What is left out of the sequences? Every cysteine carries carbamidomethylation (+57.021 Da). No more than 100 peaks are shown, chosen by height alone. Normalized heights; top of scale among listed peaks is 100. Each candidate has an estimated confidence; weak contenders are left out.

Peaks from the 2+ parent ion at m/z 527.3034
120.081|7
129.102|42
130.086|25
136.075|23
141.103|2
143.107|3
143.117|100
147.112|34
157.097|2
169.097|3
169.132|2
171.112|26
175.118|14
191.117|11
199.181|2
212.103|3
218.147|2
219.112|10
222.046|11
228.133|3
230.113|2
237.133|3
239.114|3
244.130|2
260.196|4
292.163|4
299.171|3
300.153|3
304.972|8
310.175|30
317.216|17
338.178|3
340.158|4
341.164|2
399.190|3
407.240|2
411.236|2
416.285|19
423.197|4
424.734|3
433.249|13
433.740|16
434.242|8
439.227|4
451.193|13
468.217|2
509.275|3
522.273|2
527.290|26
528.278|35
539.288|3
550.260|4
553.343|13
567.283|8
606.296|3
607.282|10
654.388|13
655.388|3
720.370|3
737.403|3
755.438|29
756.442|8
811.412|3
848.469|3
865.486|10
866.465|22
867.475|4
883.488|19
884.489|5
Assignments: 147.11: y1, 260.20: y2, 317.22: y3, 416.29: y4, 553.34: y5, 654.39: y6, 755.44: y7, 883.49: y8, 171.11: b2, 299.17: b3, 129.10: y1-H2O, 130.09: y1-NH3, 865.49: y8-H2O, 866.47: y8-NH3, 433.25: y8-H2O++, 433.74: y8-NH3++, 720.37: b7-NH3, 143.12: a2, 157.10: internal VG, 212.10: internal QT-H2O, 228.13: internal VQ, 230.11: internal QT, 237.13: internal HV, 239.11: internal TH, 340.16: internal TTH, 407.24: internal HVGL, 439.23: internal TTHV, 468.22: internal QTTH, 341.16: internal TTH M+1, 434.24: y8-NH3++ M+1, 655.39: y6 M+1, 756.44: y7 M+1, 867.48: y8-NH3 M+1, 884.49: y8 M+1
Rank 1: AVQTTHVGLK (0.99)
Modifications: none | Chemical formula: C46H80N14O14 | Theoretical neutral mass: 1052.5978 Da | Precursor error: -5.3 ppm | Share of listed intensity explained: 64% | Bond coverage: 8 of 9 | Source protein: Chromosome transmission fidelity protein 18 homolog (Chtf18, Q8BIW9) | Location: 565-574 | Protein's organism: Mus musculus | Measured neutral mass: 1052.592 Da

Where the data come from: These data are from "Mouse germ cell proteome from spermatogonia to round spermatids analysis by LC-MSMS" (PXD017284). Origin (species): Mus musculus. Conditions of this sample: material: male germ cells; fraction: fraction 3. Digestion was done with trypsin. Note that the data were acquired on Q Exactive HF with HCD fragmentation.